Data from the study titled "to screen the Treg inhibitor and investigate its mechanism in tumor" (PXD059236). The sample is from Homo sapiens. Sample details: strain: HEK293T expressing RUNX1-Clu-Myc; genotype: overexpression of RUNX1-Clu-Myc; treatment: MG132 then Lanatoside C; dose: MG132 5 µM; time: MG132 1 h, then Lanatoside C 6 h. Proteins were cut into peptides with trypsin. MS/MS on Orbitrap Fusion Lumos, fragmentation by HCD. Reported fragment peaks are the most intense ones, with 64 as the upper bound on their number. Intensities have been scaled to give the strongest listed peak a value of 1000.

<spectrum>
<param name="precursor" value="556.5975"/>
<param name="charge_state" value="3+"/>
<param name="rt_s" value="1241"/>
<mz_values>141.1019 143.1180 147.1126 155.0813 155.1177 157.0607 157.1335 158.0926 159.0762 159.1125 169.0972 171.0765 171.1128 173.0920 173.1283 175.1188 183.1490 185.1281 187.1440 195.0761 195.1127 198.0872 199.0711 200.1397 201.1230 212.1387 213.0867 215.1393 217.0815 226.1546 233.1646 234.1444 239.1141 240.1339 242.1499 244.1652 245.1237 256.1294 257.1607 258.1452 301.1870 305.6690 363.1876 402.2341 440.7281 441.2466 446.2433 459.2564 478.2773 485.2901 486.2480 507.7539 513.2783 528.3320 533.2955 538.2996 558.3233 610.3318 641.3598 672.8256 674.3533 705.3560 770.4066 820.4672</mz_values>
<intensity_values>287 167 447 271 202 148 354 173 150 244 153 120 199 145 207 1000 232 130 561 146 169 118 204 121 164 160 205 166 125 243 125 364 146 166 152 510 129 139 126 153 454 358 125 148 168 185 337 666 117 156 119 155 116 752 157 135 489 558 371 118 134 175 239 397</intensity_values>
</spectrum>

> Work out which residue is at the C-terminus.
Lysine, i.e. K.

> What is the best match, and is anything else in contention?
KM(+15.99)VAIDC(+57.02)EM(+15.99)VGTGPK [0.99]

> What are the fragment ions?
y5 (459.2564), y2 (244.1652), y6 (558.3233), y3 (301.1870), y1 (147.1126), y7-CH4SO (641.3598), b4 (446.2433), y2-H2O (226.1546), y8-CH4SO (770.4066), y5-H2O (441.2466), y7 (705.3560), internal VGT-H2O (240.1339), b2-CH4SO (212.1387), internal VGT (258.1452), y4 (402.2341), internal TGP (256.1294), b6 (674.3533)

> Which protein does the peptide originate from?
Interferon-stimulated 20 kDa exonuclease-like 2 (ISG20L2, Q9H9L3), residues 178 to 192.

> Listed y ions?
y1, y2, y3, y4, y5, y6 and y7.